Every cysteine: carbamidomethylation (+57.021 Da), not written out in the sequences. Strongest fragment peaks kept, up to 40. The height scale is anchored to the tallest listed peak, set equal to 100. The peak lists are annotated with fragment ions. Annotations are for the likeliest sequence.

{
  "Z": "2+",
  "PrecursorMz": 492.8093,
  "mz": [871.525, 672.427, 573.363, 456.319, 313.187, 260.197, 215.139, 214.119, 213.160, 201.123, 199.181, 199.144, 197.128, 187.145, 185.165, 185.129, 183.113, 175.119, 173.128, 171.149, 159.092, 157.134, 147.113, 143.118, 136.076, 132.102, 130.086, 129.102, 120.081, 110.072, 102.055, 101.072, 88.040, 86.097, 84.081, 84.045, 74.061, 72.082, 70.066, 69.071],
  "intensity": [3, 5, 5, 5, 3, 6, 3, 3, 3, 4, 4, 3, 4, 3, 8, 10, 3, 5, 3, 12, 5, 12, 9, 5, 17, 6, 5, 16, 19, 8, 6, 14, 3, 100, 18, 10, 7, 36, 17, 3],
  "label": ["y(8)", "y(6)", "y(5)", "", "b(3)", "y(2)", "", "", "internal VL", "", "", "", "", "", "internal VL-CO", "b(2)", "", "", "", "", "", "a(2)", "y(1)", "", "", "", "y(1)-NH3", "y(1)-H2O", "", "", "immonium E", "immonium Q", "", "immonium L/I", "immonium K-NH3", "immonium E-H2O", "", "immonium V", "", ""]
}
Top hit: IAQVLAELK
Assignment confidence: 85%
Modified residues: none | Theoretical neutral mass: 983.6015 Da | Matched intensity: 65% | Bond coverage: 6 of 8 | Measured neutral mass: 983.604 Da | Stretches of unproven order: L5-E7

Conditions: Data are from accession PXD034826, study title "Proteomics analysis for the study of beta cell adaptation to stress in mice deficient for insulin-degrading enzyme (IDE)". The material is from Mus musculus. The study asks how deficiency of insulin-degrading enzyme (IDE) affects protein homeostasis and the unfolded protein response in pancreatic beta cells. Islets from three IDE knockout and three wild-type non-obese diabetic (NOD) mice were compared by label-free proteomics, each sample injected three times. Sample conditions: strain: NOD; material: pancreatic islets. The proteins underwent trypsin digestion. Instrument of acquisition: timsTOF. Fragments with a clear isotope pattern were recalculated as singly charged ions.